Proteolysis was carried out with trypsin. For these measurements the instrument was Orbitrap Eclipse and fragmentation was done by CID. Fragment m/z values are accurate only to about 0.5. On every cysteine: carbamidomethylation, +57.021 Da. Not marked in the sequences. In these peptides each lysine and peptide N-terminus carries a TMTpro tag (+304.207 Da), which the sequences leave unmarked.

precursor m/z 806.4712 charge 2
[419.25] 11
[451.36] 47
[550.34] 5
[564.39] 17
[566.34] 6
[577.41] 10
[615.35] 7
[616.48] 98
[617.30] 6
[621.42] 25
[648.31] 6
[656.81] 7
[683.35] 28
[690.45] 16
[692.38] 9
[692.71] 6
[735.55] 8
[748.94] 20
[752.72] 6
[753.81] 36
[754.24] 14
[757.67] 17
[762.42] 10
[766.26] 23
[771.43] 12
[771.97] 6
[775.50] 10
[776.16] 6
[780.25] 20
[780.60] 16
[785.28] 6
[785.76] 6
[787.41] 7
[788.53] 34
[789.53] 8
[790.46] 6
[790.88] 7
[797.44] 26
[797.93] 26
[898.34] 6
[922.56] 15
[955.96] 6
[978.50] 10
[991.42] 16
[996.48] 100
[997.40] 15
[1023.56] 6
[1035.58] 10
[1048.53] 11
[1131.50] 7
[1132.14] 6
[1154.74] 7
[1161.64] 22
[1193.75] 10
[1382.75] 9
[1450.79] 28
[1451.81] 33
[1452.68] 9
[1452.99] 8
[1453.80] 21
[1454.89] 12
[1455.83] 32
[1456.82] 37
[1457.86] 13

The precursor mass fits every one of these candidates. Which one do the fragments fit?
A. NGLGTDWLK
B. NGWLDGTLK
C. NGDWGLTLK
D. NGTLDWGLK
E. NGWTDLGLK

Option D. Count of matched b and y ions: 7 for A, 7 for B, 6 for C, 12 for D and 8 for E.

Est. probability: 99%
Peak annotations: 419.25: b1, 451.36: y1, 564.39: y2, 577.41: b3, 621.42: y3, 690.45: b4, 787.41: b5-H2O, 797.44: parent-H2O(2+), 922.56: y5, 991.42: b6, 1035.58: y6, 1048.53: b7, 1161.64: b8, 1193.75: y8